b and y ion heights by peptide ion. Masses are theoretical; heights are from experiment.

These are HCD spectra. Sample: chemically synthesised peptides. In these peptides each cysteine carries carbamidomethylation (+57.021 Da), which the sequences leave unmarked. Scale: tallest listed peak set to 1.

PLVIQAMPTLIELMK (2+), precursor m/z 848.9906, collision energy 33
147.113 / 0.06 y1
211.144 / 1.00 b2
278.153 / 0.06 y2
310.213 / 0.67 b3
391.237 / 0.07 y3
423.297 / 0.10 b4
472.778 / 0.02 y8²⁺
520.280 / 0.12 y4
551.355 / 0.07 b5
622.392 / 0.10 b6
633.364 / 0.08 y5
746.448 / 0.04 y6
753.433 / 0.05 b7
800.464 / 0.05 y14²⁺
847.496 / 0.02 y7
944.549 / 0.42 y8
951.533 / 0.02 b9
1064.617 / 0.03 b10
1075.589 / 0.16 y9
1146.626 / 0.21 y10
1274.685 / 0.14 y11
1306.744 / 0.01 b12
1387.769 / 0.16 y12
1486.837 / 0.06 y13
1599.921 / 0.01 y14

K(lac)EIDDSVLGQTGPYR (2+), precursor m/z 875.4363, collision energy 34
175.119 / 0.45 y1
330.166 / 1.00 b2
338.182 / 0.03 y2
435.235 / 0.09 y3
443.250 / 0.30 b3
492.257 / 0.25 y4
558.277 / 0.12 b4
593.304 / 0.30 y5
673.304 / 0.09 b5
721.363 / 0.13 y6
760.336 / 0.04 b6
778.384 / 0.90 y7
859.404 / 0.04 b7
891.468 / 0.89 y8
990.537 / 0.27 y9
1077.569 / 0.57 y10
1192.596 / 0.43 y11
1307.623 / 0.74 y12
1420.707 / 0.77 y13
1549.749 / 0.12 y14

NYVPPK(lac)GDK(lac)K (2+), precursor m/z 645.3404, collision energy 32
147.113 / 0.21 y1
278.114 / 0.49 b2
347.229 / 0.13 y2
360.200 / 0.01 y5²⁺
377.182 / 0.38 b3
386.205 / 0.01 b6²⁺
408.727 / 0.04 y6²⁺
457.253 / 0.30 y7²⁺
462.256 / 0.02 y3
474.235 / 0.03 b4
506.787 / 0.02 y8²⁺
519.277 / 0.02 y4
571.287 / 0.02 b5
719.393 / 0.03 y5
816.446 / 0.08 y6
913.499 / 1.00 y7
1012.567 / 0.08 y8
1175.631 / 0.01 y9

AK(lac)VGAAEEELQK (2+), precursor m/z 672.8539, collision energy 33
147.113 / 0.20 y1
272.160 / 1.00 b2
275.171 / 0.06 y2
371.229 / 0.14 b3
388.255 / 0.11 y3
428.250 / 0.03 b4
499.287 / 0.03 b5
517.298 / 0.09 y4
570.325 / 0.01 b6
637.335 / 0.01 y11²⁺
646.341 / 0.11 y5
775.383 / 0.09 y6
846.420 / 0.21 y7
917.457 / 0.11 y8
957.452 / 0.05 b9
974.479 / 0.79 y9
1073.547 / 0.75 y10

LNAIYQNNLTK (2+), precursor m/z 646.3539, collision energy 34
147.113 / 0.05 y1
228.134 / 0.89 b2
248.160 / 0.10 y2
299.171 / 0.81 b3
361.245 / 0.03 y3
412.255 / 0.02 b4
475.287 / 0.08 y4
589.330 / 0.24 y5
717.389 / 0.20 y6
817.420 / 0.02 b7
880.452 / 1.00 y7
993.536 / 0.33 y8
1064.573 / 0.31 y9
1178.616 / 0.07 y10

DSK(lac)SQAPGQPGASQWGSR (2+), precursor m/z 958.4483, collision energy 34
319.172 / 0.04 y3
403.182 / 0.13 b3
490.214 / 0.04 b4
505.252 / 0.04 y4
618.273 / 0.02 b5
689.310 / 0.12 b6
720.342 / 0.06 y6
848.401 / 0.03 y8
945.454 / 0.67 y9
1130.534 / 0.06 y11
1227.587 / 1.00 y12
1298.624 / 0.19 y13
1426.682 / 0.04 y14
1513.714 / 0.04 y15

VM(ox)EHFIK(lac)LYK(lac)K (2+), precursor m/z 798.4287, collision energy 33
147.113 / 0.32 y1
247.111 / 0.17 b2
347.229 / 1.00 y2
376.154 / 0.10 b3
487.244 / 0.16 b7²⁺
510.292 / 0.51 y3
513.213 / 0.24 b4
542.326 / 0.01 y7²⁺
543.786 / 0.02 b8²⁺
610.856 / 0.35 y8²⁺
623.376 / 0.30 y4
660.281 / 0.32 b5
675.377 / 0.12 y9²⁺
748.895 / 0.21 y10²⁺
773.365 / 0.33 b6
823.492 / 0.43 y5
936.576 / 0.53 y6
973.481 / 0.50 b7
1083.645 / 0.66 y7
1086.565 / 0.50 b8
1220.704 / 0.26 y8
1249.629 / 0.28 b9
1349.746 / 0.23 y9
1449.745 / 0.05 b10